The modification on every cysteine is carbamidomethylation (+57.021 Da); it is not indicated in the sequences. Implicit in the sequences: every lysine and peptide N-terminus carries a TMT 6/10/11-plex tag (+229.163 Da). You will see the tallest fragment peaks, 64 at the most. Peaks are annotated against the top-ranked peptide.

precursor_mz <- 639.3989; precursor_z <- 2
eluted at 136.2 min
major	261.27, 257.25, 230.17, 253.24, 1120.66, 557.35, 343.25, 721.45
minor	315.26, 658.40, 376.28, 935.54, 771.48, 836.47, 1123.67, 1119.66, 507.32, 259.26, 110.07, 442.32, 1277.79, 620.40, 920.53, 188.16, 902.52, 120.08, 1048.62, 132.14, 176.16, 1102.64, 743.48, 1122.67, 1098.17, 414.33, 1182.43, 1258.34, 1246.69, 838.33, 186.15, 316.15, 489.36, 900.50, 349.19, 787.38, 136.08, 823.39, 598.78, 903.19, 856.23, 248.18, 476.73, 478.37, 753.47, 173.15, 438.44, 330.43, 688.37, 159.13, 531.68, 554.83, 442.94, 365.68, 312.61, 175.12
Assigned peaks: 376.28 y1+ +K, 507.32 y2+ +M, 620.40 y3+ +L, 721.45 y4+ +T, 836.47 y5+ +D, 935.54 y6+ +V, 343.25 b1+ +L, 442.32 b2+ +V, 557.35 b3+ +D, 658.40 b4+ +T, 771.48 b5+ +L, 902.52 b6+ +M, 753.47 b5-H2O+, 315.26 a1+, 414.33 a2+, 743.48 a5+, 1277.79 precursor+, 316.15 internal VDT, 230.17 cleaved tag
Proposed peptide: LVDTLMK
How sure: 99%
PTMs: only the fixed ones | Calculated monoisotopic mass: 1276.7830 Da | Explained intensity: 40% | Bonds covered: 6 of 6 | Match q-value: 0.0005 | Protein: Myosin I (MGAL_10B069192, A0A8B6C3L8) | Location: 583-589 | Residues the ladder does not order: none

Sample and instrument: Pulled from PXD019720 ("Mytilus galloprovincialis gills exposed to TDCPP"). Source organism: Mytilus galloprovincialis. Sample conditions: run type: fraction series; material: gills; mixed conditions: control, solvent control (acetone) and TDCPP 10 µg/L at 7 and 28 days; extract: high pH reversed-phase peptide fraction; fraction: fraction 6. For digestion, trypsin was used. Recorded on LTQ Orbitrap Elite.